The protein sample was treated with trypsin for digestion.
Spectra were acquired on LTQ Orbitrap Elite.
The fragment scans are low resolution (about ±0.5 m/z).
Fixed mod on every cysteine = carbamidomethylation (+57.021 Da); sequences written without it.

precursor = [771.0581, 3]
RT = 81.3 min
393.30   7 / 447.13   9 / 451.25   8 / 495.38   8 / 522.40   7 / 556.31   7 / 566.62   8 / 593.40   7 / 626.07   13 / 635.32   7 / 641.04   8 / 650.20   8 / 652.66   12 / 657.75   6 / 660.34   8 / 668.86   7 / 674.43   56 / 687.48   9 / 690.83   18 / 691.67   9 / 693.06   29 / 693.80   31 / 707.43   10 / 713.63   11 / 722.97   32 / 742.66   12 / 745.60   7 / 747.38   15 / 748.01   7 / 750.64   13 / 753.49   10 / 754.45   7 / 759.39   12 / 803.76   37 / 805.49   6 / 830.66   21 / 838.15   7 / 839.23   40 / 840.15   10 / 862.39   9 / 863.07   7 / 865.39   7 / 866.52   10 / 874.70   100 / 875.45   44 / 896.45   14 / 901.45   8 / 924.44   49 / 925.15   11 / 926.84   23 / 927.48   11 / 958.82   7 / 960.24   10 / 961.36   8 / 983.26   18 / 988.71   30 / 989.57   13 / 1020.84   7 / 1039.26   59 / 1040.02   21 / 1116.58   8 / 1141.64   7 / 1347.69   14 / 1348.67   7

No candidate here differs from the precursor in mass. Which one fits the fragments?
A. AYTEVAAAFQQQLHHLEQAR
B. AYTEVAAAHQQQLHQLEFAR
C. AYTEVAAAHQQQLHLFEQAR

B. b and y ions matched: 9 for A, 12 for B and 9 for C.

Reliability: near certain, 99%
Annotation: 874.70 y15^2, 1039.26 y18^2, 924.44 y16^2, 839.23 y14^2 or b15^2, 803.76 y13^2, 988.71 y17^2, 693.06 y18^3, 747.38 y19^3, 896.45 b9-H2O, 960.24 b17^2, 447.13 b4-H2O, 641.04 b12-H2O^2, 1141.64 y9, 393.30 y3, 522.40 y4